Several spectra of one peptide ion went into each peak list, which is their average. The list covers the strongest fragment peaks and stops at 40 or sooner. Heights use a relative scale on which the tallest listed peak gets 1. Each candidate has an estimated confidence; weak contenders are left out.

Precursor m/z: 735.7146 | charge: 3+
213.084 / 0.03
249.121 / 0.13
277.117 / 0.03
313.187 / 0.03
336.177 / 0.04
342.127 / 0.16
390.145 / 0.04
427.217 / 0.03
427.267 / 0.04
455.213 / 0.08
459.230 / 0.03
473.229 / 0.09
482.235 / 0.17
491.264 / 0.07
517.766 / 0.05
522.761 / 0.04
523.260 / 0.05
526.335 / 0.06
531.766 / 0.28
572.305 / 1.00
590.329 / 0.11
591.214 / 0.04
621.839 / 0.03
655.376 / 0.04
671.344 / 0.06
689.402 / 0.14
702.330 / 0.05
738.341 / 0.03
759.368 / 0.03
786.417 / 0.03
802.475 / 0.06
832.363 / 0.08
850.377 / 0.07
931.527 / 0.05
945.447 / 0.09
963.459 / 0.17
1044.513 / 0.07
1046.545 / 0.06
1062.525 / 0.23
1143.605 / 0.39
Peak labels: [(491.264, "y4"), (590.329, "y5"), (689.402, "y6"), (931.527, "y8"), (1046.545, "y9"), (1143.605, "y10"), (572.305, "y10 2+"), (621.839, "y11 2+"), (277.117, "b2"), (850.377, "b7"), (963.459, "b8"), (482.235, "b8 2+"), (1062.525, "b9"), (531.766, "b9 2+"), (702.330, "b12 2+"), (390.145, "b3-H2O"), (832.363, "b7-H2O"), (945.447, "b8-H2O"), (473.229, "b8-H2O 2+"), (1044.513, "b9-H2O"), (522.761, "b9-H2O 2+"), (249.121, "a2"), (213.084, "internal PD"), (313.187, "internal VVN"), (342.127, "internal PDE"), (427.267, "internal KGQL"), (455.213, "internal PDEI"), (523.260, "b9-H2O 2+ 13C")]
Proposed sequence: EFMEKGQLVPDEIVVNMVK [99%]
Mods: none
Theoretical neutral mass: 2204.1221 Da
Bonds covered: 10 of 18
Protein match: Adenylate kinase, chloroplastic (ADK1, P43188)
Organism: Zea mays

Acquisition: The specimen is from Zea mays. The experiment used CID for fragmentation.